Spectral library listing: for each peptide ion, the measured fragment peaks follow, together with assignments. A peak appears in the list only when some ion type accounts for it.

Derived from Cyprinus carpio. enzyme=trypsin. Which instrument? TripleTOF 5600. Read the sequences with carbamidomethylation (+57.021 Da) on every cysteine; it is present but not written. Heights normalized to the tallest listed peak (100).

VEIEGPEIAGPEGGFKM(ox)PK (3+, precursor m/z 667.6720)
{1278.599, 30%} "b13"
{1247.626, 19%} "y12"
{1134.567, 97%} "y11"
{1006.485, 39%} "y9"
{999.517, 78%} "y10-CH4SO"
{951.482, 30%} "y18 2+"
{830.412, 39%} "y16 2+"
{780.399, 30%} "y7"
{765.893, 59%} "y15 2+"
{244.163, 49%} "y2"
{229.118, 100%} "b2"
{201.127, 39%} "a2"
Assignment confidence: confident

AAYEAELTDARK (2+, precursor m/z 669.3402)
{1032.520, 42%} "y9"
{903.488, 100%} "y8"
{832.466, 42%} "y7"
{703.403, 42%} "y6"
{598.302, 14%} "y10 2+"
{590.322, 21%} "y5"
{506.229, 22%} "b5"
{374.256, 35%} "y3"
{306.145, 21%} "b3"
{303.212, 21%} "y2"
{136.074, 42%} "Imm-Y"
{115.086, 21%} "a2"
Assignment confidence: confident